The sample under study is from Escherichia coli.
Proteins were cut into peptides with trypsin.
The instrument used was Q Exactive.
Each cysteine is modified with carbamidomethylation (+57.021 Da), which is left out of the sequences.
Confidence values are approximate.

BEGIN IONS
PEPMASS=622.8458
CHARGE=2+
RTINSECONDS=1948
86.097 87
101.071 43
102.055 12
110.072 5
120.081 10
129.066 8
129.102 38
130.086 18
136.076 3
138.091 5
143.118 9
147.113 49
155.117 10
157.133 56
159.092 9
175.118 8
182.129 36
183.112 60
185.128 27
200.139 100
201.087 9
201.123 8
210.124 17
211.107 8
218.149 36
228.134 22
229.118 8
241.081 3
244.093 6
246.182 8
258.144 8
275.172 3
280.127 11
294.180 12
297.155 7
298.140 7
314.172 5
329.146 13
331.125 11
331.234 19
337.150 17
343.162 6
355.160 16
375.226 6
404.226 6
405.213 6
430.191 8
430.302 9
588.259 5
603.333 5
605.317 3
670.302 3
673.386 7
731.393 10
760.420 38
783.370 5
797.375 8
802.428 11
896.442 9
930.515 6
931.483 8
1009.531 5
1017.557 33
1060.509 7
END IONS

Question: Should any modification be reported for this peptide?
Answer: The answer is no.

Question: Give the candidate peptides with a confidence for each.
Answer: QVSGLSNEVIAK
Certainty: confident
Could also be: none in contention

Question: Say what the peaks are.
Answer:
- a2, 200.139
- imm L/I, 86.097
- int. IA-CO, 157.133
- y1, 147.113
- a1, 101.071
- y1-H2O, 129.102
- y7, 760.420
- y2, 218.149
- y10, 1017.557
- int. IA, 185.128
- b2, 228.134
- y3, 331.234
- y1-NH3, 130.086
- b2-H2O, 210.124
- b4-NH3, 355.160
- imm E, 102.055
- int. SNE, 331.125
- y4, 430.302
- b9-H2O, 896.442
- b8-H2O, 797.375
- int. EV, 229.118
- int. SNEV, 430.191
- y2-NH3, 201.123
- b2-NH3, 211.107
- int. SGL, 258.144
- b3-NH3, 298.140
- y6, 673.386
- b3-H2O, 297.155
- int. NEV, 343.162
- int. NE, 244.093
- b10-H2O, 1009.531

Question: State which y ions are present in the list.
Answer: y1, y2, y3, y4, y6, y7 and y10.

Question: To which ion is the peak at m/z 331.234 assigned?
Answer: m/z 331.234 is labelled y3, which refers to the last 3 residues (IAK), charge 1+.